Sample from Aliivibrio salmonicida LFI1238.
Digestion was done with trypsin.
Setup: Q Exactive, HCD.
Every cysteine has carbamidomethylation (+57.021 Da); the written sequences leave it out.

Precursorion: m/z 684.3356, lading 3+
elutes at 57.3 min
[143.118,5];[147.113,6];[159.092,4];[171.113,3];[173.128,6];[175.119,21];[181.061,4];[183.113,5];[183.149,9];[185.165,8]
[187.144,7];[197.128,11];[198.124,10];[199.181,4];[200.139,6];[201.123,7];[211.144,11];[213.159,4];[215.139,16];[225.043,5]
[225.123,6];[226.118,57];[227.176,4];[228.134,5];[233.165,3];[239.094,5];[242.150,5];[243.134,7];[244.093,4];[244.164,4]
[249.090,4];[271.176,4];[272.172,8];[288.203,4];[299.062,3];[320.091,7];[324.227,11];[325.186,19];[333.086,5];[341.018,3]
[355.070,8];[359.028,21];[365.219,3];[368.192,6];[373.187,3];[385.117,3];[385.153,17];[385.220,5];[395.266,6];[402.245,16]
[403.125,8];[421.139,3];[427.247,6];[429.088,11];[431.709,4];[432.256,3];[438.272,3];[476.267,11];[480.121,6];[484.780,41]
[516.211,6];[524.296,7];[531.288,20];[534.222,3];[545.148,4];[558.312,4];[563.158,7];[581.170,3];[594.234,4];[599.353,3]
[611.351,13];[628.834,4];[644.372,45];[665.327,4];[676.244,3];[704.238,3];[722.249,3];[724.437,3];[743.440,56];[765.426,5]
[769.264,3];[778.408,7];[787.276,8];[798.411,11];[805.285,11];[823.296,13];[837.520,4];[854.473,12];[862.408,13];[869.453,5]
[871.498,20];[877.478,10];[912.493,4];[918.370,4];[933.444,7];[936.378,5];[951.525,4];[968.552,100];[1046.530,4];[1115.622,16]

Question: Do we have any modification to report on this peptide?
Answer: Yes. Reportable: deamidation on N4 and oxidation on M6.

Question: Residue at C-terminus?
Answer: Arginine [R].

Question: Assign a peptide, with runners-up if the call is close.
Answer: ELCN(+0.98)GM(+15.99)TLFPQVLENIR (confidence 98%)

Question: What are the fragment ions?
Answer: 175.119 y1, 288.203 y2, 402.245 y3, 531.288 y4, 644.372 y5, 743.440 y6, 871.498 y7, 968.552 y8, 484.780 y8 2+, 1115.622 y9, 558.312 y9 2+, 243.134 b2, 722.249 b6, 823.296 b7, 936.378 b8, 271.176 y2-NH3, 385.220 y3-NH3, 854.473 y7-NH3, 427.247 y7-H2O 2+, 951.525 y8-NH3, 476.267 y8-NH3 2+, 225.123 b2-H2O, 385.153 b3-H2O, 704.238 b6-H2O, 805.285 b7-H2O, 918.370 b8-H2O, 215.139 a2, 185.165 internal VL-CO, 198.124 internal PQ-CO, 200.139 internal QV-CO, 213.159 internal VL, 226.118 internal PQ, 228.134 internal QV, 244.093 internal EN, 249.090 internal M(+15.99)T, 320.091 internal N(+0.98)GM(+15.99), 325.186 internal PQV, 333.086 internal CN(+0.98)G, 373.187 internal FPQ, 421.139 internal N(+0.98)GM(+15.99)T, 438.272 internal PQVL, 480.121 internal CN(+0.98)GM(+15.99)

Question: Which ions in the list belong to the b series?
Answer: b2, b6, b7 and b8.

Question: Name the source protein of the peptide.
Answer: Phosphoglucosamine mutase (glmM, B6END8), residues 361 to 377.

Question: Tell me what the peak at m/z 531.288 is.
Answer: The ion y4 gives the peak at m/z 531.288; it corresponds to the last 4 residues (ENIR), charge 1+.